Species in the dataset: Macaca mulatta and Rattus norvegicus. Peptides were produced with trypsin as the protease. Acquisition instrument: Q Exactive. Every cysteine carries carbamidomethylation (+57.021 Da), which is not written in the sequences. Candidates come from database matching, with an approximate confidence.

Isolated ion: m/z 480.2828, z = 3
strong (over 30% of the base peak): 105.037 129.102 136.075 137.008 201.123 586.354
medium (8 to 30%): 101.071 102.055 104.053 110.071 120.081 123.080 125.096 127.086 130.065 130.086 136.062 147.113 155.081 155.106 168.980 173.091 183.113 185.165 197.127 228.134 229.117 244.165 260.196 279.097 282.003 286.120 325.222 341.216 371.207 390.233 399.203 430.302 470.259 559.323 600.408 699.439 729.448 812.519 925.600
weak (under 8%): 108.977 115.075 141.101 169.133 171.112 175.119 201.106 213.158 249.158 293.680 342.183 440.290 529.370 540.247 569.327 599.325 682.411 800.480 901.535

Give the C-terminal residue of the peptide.
The residue is lysine (K).

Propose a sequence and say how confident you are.
1. DLGPMILLPVKDK, confident, 99%

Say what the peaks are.
104.05 → Imm-M
129.10 → y1-H2O
130.09 → y1-NH3
147.11 → y1
201.12 → a2
229.12 → b2
286.12 → int(GPM)
293.68 → y5++
325.22 → int(PVK)
341.22 → y6-H2O++
342.18 → int(PMI)
390.23 → y3
399.20 → int(LGPM)
569.33 → y5-NH3
586.35 → y5
682.41 → y6-NH3
699.44 → y6
812.52 → y7
925.60 → y8
Likely also present: IVQVVTAEAVAVLK (3+), giving b2 213.16, y2 260.20, y4 430.30, y5 529.37, y6 600.41, y7 729.45, y8 800.48, y9 901.54